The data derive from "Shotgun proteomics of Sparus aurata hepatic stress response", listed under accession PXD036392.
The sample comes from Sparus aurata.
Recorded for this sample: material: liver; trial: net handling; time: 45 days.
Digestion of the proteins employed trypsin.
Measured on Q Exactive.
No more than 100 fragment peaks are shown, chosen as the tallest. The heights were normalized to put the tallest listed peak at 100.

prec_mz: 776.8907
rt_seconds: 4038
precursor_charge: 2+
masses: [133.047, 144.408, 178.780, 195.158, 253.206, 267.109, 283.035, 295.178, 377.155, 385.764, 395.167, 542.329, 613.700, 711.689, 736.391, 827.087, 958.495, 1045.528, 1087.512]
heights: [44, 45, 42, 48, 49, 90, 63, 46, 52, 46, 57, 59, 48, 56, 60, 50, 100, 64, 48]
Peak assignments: 542.329 = y5; 958.495 = y9; 1045.528 = y10; 267.109 = b2; 395.167 = b3; 377.155 = b3-H2O
Assignment: EHQISPGDFPNLAK
Confidence: very likely
PTMs: none
Chemical formula: C69H105N19O22
Monoisotopic mass: 1551.7682 Da
Precursor mass error: -0.8 ppm
Share of listed intensity explained: 40%
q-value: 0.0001
Measured neutral mass: 1551.767 Da